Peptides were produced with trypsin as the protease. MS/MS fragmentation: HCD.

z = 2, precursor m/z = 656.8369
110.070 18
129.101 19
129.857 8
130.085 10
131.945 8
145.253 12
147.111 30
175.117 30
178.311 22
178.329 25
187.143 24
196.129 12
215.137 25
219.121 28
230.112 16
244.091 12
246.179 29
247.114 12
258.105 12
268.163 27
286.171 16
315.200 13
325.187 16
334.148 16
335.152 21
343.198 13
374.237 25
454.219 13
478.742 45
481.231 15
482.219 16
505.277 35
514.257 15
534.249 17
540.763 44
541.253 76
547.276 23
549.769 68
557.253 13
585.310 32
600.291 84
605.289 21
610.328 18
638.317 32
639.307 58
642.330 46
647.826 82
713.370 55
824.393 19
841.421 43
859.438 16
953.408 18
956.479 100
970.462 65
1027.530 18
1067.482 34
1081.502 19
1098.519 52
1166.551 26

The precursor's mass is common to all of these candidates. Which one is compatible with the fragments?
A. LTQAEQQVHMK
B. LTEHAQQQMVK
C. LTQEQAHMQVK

It's C: LTQEQAHMQVK. Matched b and y fragment ions: 9 for A, 10 for B and 16 for C.

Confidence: 99%
Annotation:
147.111: y1 +K
246.179: y2 +V
374.237: y3 +Q
505.277: y4 +M
642.330: y5 +H
713.370: y6 +A
841.421: y7 +Q
970.462: y8 +E
1098.519: y9 +Q
549.769: y9++
215.137: b2 +LT
343.198: b3 +Q
600.291: b5 +EQ
1067.482: b9
534.249: b9++
1166.551: b10 +V
129.101: y1-H2O
130.085: y1-NH3
824.393: y7-NH3
1081.502: y9-NH3
540.763: y9-H2O++
541.253: y9-NH3++
325.187: b3-H2O
454.219: b4-H2O
187.143: a2
315.200: a3
647.826: precursor-H2O++
230.112: TQ internal
258.105: QE internal
110.070: imm H